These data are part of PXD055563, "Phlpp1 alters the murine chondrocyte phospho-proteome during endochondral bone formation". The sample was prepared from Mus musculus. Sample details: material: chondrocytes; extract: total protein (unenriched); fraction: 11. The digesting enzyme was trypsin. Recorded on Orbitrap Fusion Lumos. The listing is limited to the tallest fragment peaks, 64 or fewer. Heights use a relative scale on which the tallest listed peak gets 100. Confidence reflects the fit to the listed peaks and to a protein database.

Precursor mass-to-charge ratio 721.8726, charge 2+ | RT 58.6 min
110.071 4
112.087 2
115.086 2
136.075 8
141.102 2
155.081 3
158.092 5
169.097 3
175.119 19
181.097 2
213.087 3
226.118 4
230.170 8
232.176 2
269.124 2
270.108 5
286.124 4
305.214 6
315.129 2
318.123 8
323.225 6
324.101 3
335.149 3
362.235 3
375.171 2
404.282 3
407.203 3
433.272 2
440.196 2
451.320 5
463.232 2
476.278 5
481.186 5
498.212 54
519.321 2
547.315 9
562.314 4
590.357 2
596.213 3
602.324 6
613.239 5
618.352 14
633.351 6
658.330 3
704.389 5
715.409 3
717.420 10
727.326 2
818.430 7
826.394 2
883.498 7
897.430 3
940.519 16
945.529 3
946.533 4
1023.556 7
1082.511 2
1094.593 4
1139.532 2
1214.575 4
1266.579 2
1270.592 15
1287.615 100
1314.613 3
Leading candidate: (tmtpro)-GNAAVLDYC(cam)R
ID confidence: 99%
Theoretical neutral mass: 1441.7308 Da; Precursor error: -0.1 ppm; Matched intensity: 37%; Backbone bonds with an ion: 9 of 9; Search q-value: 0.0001; From protein: ER membrane protein complex subunit 6 (Emc6, Q9CQW0); Protein positions: 21-30; Precursor neutral mass: 1441.731 Da
Annotation:
112.087 R-NH3 immonium
136.075 Y immonium
158.092 y_1-NH3+
175.119 y_1+
305.214 cleaved tag
318.123 y_2-NH3+
335.149 y_2+
362.235 b_1+
476.278 b_2+
481.186 y_3-NH3+
498.212 y_3+
519.321 a_3+
547.315 b_3+
590.357 a_4+
596.213 y_4-NH3+
613.239 y_4+
618.352 b_4+
717.420 b_5+
945.529 b_7+